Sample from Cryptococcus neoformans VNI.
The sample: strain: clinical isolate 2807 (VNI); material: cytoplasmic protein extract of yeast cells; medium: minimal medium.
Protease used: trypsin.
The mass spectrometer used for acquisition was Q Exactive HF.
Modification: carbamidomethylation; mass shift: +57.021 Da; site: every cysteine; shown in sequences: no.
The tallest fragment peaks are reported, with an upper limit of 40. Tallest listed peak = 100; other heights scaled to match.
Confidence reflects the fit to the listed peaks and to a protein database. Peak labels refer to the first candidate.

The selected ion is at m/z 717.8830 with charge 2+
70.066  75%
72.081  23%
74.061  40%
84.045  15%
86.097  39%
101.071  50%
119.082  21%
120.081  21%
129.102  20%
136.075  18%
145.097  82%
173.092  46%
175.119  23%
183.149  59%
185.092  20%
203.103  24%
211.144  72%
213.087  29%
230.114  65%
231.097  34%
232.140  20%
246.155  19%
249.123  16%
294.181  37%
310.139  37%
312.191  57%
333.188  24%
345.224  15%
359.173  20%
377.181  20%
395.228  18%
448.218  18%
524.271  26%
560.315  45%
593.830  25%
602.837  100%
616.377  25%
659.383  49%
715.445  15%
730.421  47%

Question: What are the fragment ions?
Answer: immonium P 70.066, immonium V 72.081, immonium T 74.061, immonium E-H2O 84.045, immonium L/I 86.097, immonium Y 136.075, y1 175.119, internal PL-CO 183.149, a2 203.103, internal PL 211.144, b2-H2O 213.087, b2 231.097, y2 246.155, internal TPL-H2O 294.181, b3-H2O 310.139, internal TPL 312.191, y3 333.188, internal YAVN 448.218, b5-H2O 524.271, y5 560.315, y11-H2O++ 593.830, y11++ 602.837, y6 659.383, y7 730.421

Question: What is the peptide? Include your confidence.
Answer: ETPLTYAVNLSAR (confidence 0.99)